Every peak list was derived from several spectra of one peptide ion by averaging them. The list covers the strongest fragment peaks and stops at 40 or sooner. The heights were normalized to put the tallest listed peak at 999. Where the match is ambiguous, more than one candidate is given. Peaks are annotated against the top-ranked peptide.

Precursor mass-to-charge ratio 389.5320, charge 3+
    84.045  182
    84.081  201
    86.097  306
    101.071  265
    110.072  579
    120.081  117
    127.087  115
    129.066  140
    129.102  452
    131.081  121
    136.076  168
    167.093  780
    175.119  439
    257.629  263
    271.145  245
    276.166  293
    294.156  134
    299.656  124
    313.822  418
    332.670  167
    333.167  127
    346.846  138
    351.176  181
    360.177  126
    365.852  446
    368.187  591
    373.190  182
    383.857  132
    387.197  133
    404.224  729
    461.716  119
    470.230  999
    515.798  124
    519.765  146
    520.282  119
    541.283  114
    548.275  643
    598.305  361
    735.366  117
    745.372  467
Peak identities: 84.045 (Imm-Q-NH3) | 101.071 (a2) | 110.072 (Imm-H) | 120.081 (Imm-F) | 129.066 (b2) | 175.119 (y1) | 271.145 (y4²⁺) | 276.166 (y2) | 294.156 (internal VH(+57.02)) | 299.656 (y5²⁺) | 313.822 (y7³⁺) | 346.846 (y8³⁺) | 351.176 (internal GVH(+57.02)) | 365.852 (y9³⁺) | 373.190 (y6²⁺) | 383.857 (parent-NH3³⁺) | 387.197 (y3-NH3) | 404.224 (y3) | 461.716 (y7-NH3²⁺) | 470.230 (y7²⁺) | 519.765 (y8²⁺) | 541.283 (y4) | 548.275 (y9²⁺) | 598.305 (y5) | 745.372 (y6)
Likeliest peptide: AGVH(+57.02)FGHQTR - firm, 99%
PTMs: carbamidomethylation on H4 | Chemical formula: C50H75N19O14 | Calculated monoisotopic mass: 1165.5741 Da | Intensity explained: 67% | Protein: Small ribosomal subunit protein uS2 (rpsB, P0A7V0) | Taxon: Escherichia coli | Residues whose order the peaks leave open: none

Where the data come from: The origin of the sample is Escherichia coli. Ions fragmented via HCD.